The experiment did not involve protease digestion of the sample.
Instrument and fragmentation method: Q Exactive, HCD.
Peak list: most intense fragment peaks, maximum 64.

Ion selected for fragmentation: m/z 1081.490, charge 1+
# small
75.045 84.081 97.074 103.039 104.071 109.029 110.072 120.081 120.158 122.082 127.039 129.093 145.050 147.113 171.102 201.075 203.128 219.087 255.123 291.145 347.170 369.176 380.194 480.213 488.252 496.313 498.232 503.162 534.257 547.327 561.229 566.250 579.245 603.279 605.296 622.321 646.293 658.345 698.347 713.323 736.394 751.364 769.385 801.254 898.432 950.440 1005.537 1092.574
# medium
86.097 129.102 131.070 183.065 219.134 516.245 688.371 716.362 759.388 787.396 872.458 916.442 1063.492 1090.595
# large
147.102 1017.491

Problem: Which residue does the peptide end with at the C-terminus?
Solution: That is methionine (M).

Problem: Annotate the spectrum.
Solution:
566.250	y5
713.323	y6 +F
369.176	b3 +(pyro)-QEK
516.245	b4 +F
603.279	b5 +S
716.362	b6 +L
787.396	b7 +A
916.442	b8 +E
498.232	b4-H2O
698.347	b6-H2O
769.385	b7-H2O
898.432	b8-H2O
488.252	a4
688.371	a6
1017.491	precursor-CH4SO
84.081	imm K-NH3
86.097	imm L/I
120.081	imm F

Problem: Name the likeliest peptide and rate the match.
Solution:
#1 (pyro)-QEKFSLAEM(ox): 0.99

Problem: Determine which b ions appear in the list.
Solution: b3, b4, b5, b6, b7 and b8.

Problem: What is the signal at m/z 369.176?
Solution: m/z 369.176: b3, the first 3 residues (QEK), charge 1+.

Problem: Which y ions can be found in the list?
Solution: y5 and y6.

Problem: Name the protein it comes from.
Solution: Cell division cycle protein 27 homolog (CDC27, P30260), residues 648 to 656.